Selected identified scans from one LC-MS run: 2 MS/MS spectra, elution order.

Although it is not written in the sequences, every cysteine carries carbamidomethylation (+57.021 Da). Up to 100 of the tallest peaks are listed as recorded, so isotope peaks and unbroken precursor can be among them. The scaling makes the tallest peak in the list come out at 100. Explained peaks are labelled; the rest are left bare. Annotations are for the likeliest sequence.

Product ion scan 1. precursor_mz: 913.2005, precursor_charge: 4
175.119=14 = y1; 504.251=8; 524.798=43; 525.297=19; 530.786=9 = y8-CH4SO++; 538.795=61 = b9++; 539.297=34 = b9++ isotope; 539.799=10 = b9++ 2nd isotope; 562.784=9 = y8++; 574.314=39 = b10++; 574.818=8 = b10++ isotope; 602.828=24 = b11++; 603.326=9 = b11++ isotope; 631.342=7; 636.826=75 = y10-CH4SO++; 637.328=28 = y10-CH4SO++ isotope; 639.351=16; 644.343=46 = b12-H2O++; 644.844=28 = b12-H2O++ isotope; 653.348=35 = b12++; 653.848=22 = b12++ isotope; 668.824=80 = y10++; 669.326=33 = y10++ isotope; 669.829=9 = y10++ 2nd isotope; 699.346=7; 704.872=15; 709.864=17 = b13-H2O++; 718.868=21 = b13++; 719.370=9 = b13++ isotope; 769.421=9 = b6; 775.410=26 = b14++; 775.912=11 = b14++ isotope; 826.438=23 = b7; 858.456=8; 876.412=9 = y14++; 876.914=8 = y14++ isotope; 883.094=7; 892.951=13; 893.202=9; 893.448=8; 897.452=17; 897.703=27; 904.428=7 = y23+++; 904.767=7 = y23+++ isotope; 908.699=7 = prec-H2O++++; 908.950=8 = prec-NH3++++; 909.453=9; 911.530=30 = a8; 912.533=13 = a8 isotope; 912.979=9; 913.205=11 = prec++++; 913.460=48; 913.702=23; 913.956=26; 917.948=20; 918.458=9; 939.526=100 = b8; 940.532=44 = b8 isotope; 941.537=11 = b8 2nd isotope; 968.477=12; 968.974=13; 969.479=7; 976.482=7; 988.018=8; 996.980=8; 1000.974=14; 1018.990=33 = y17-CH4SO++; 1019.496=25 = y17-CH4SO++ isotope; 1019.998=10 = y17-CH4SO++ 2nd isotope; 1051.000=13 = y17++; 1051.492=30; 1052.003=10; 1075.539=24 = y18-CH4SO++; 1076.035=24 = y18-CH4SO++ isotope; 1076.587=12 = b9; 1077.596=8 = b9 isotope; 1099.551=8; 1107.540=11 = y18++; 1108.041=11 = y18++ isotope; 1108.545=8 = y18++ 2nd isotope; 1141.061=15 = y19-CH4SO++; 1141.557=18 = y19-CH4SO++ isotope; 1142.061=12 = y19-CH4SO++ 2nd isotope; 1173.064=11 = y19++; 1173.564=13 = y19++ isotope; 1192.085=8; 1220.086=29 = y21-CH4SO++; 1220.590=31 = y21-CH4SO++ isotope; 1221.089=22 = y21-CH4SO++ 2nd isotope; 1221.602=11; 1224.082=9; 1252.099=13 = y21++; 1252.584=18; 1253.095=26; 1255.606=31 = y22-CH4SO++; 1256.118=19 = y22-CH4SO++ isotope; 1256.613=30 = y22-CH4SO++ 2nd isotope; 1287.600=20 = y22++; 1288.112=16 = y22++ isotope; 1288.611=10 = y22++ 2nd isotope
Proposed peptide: IIRQEEGLHAGTMLTTFTAQDPDRYM(ox)QQNIR (confident)
Elemental formula: C155H249N47O51S2
Calculated mass: 3648.7777 Da

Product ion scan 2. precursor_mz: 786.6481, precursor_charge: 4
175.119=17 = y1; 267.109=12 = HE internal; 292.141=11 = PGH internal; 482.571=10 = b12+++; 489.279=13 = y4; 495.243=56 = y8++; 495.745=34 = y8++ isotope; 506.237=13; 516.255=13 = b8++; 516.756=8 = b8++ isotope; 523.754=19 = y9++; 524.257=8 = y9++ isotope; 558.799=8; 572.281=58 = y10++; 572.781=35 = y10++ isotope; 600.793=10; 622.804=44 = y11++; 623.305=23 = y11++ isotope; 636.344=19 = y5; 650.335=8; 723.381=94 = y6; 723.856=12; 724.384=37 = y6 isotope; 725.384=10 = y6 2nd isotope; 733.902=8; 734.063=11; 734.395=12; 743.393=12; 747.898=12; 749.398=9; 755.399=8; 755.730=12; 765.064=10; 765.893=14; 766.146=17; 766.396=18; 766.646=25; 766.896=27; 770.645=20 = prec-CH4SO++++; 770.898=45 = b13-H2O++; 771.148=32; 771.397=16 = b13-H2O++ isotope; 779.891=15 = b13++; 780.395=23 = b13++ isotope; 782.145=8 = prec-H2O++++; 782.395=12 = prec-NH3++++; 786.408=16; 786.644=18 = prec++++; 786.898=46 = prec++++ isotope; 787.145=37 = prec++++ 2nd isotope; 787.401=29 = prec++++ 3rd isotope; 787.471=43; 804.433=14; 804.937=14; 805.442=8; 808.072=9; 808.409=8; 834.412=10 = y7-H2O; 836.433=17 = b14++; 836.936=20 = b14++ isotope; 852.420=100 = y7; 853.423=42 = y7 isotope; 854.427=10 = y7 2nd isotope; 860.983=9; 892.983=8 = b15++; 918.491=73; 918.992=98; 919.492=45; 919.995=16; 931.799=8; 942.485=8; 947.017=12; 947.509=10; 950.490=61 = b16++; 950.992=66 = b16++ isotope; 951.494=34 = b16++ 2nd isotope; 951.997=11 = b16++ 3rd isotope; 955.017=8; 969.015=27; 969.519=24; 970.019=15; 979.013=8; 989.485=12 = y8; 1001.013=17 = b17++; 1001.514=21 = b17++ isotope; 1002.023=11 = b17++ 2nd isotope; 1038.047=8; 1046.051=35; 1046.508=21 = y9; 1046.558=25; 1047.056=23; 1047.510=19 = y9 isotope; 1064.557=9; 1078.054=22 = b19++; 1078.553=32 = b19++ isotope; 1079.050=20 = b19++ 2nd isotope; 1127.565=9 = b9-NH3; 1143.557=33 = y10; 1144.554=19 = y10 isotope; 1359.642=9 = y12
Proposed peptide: NFDRENVRIPGM(ox)LIIDTPGHESFSNLR (confident)
Elemental formula: C136H215N41O43S
Calculated mass: 3142.5618 Da

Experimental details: This one is from Homo sapiens. Conditions of this sample: clinical group: histologically normal; time: fetal; material: ovary; extract: basic reversed-phase peptide fractionation; method: basic reversed-phase fractionation, LTQ Orbitrap Elite; fraction: 01. Proteolysis: trypsin. Fragmentation | HCD.